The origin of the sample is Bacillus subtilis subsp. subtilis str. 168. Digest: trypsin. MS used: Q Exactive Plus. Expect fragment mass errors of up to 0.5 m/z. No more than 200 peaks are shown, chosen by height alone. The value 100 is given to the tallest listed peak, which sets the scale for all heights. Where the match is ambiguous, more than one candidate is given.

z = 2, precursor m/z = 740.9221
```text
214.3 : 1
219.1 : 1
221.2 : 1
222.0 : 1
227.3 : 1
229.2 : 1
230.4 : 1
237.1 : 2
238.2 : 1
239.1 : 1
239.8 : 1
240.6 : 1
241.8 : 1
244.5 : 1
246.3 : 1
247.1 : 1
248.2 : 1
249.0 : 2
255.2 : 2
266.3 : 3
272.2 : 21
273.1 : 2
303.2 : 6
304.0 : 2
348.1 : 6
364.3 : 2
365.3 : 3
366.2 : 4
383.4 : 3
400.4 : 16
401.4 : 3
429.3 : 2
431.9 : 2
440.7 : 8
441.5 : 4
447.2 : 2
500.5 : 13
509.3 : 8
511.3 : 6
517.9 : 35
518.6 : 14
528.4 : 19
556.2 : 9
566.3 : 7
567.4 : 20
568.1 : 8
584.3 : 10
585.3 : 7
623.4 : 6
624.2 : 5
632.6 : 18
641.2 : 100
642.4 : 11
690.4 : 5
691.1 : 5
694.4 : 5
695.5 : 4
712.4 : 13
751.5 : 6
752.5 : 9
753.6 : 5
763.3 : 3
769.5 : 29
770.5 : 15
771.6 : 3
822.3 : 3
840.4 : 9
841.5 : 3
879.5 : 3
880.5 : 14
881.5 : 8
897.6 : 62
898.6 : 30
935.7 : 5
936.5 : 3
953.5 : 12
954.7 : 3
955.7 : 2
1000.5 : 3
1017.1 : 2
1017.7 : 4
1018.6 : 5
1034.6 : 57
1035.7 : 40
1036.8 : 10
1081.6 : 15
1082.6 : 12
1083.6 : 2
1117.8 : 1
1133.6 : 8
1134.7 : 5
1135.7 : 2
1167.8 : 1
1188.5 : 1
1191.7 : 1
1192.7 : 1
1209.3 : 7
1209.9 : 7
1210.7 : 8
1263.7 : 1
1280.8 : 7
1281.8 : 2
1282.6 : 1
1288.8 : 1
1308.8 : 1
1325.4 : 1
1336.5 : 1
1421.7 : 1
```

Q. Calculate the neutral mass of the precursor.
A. By the relation M = (m/z − 1.00728) × 2, M is 1479.830 Da.

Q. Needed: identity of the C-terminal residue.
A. R = arginine.

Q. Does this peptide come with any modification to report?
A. No, nothing to report.

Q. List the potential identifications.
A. TVFVHQQLQKPR
Certainty: near certain, 99%

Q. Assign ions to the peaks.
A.
y(2) 272.2
y(3) 400.4
y(4) 528.4
y(6) 769.5
y(7) 897.6
y(8) 1034.6
y(8)^2 517.9
y(9) 1133.6
y(10) 1280.8
y(10)^2 641.2
y(11)^2 690.4
b(3) 348.1
b(5) 584.3
b(6) 712.4
b(7) 840.4
b(8) 953.5
b(9) 1081.6
y(4)-NH3 511.3
y(5)-H2O 623.4
y(6)-H2O 751.5
y(6)-NH3 752.5
y(7)-NH3 880.5
b(4)-H2O 429.3
b(5)-H2O 566.3
b(6)-H2O 694.4
b(8)-H2O 935.7
a(5) 556.2
y(9)^2 or b(5)-NH3 567.4
y(3) iso1 401.4
y(6)-NH3 iso1 753.6
y(6) iso1 770.5
b(7) iso1 841.5
y(7)-NH3 iso1 881.5
y(7) iso1 898.6
b(8) iso1 954.7
y(8) iso1 1035.7
b(9) iso1 1082.6
y(9) iso1 1134.7
y(10) iso1 1281.8

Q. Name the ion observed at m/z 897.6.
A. Identity of m/z 897.6: y(7) - the last 7 residues (QQLQKPR), charge 1+.

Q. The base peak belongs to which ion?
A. Assignment for m/z 641.2: y(10)^2, i.e. the last 10 residues (FVHQQLQKPR), charge 2+.

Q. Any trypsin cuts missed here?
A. Zero missed sites.

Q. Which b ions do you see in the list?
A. b3, b5, b6, b7, b8 and b9.